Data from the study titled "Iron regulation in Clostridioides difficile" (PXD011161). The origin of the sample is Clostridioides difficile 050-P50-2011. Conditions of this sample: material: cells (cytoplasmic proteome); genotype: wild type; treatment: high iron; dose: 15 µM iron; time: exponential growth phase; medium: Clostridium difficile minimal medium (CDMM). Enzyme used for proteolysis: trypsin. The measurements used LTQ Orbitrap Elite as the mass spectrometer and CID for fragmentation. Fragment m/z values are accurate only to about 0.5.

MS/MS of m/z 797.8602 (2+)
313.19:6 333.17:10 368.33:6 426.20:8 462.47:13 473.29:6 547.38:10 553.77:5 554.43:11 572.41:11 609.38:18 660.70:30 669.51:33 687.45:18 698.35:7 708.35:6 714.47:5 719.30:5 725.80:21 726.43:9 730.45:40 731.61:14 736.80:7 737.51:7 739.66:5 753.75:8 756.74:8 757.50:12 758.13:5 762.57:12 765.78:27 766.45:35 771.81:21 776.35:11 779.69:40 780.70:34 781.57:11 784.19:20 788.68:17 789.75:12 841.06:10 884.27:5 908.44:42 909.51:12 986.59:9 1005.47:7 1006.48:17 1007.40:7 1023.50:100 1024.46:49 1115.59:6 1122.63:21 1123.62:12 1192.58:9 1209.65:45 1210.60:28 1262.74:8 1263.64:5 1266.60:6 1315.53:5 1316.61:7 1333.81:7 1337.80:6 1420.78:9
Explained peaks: 333.17 is y3, 368.33 is b4-H2O, 462.47 is y4, 473.29 is b5, 554.43 is b6-H2O, 572.41 is b6, 609.38 is y5, 669.51 is y12^2+, 687.45 is b7, 737.51 is y6, 776.35 is y7-H2O, 908.44 is y8, 909.51 is y8 13C, 986.59 is b10, 1005.47 is y9-H2O, 1006.48 is y9-NH3, 1007.40 is y9-NH3 13C, 1023.50 is y9, 1024.46 is y9 13C, 1115.59 is b11-H2O, 1122.63 is y10, 1123.62 is y10 13C, 1192.58 is y11-NH3, 1209.65 is y11, 1210.60 is y11 13C, 1262.74 is b12, 1263.64 is b12 13C, 1315.53 is b13-H2O, 1316.61 is b13-NH3, 1333.81 is b13, 1337.80 is y12, 1420.78 is b14
Candidates, best first:
#1 SGIQSVDNGQM[Oxidation]EASR, 0.99
Mods: oxidation on M11; Mass error: +0.3 ppm; Matched intensity: 55%